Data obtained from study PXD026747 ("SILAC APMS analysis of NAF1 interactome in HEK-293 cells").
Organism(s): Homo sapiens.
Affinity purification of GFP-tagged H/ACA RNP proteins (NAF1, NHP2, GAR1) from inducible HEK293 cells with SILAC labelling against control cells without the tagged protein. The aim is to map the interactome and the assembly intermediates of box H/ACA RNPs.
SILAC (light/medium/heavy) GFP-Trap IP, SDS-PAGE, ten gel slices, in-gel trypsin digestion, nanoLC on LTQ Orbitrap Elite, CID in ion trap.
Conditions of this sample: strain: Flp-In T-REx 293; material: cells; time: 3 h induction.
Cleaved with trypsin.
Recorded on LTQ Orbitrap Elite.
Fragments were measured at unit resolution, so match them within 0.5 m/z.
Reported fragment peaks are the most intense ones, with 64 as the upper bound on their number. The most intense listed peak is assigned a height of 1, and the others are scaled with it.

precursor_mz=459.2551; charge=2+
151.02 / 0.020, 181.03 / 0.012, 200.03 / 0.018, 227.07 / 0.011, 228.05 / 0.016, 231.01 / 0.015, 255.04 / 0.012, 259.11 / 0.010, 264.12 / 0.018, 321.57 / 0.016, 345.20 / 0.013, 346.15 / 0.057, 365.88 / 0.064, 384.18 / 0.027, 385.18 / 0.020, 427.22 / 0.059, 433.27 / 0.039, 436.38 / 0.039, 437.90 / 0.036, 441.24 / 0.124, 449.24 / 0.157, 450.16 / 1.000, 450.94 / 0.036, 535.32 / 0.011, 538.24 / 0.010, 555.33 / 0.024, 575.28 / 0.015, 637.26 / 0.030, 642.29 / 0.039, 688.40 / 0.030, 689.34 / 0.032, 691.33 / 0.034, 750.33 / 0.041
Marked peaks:
- precursor-H2O++, 450.16
- y3+, 427.22
- b3-NH3+, 346.15
- b6-NH3+, 750.33
- y5+, 642.29
- b5-NH3+, 637.26
- y4+, 555.33
- y1+, 151.02
- y2+, 264.12
Proposed sequence: QFSQYIK[Label:2H(4)]
Chance of being right: 0.99
Calculated monoisotopic mass: 916.4956 Da
Precursor mass error: +0.0 ppm
Intensity explained: 62%
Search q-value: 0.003
From protein: Large ribosomal subunit protein uL18 (RPL5, P46777)
Species: Homo sapiens
Observed mass: 916.496 Da
Residues whose order the peaks leave open: Q1-F2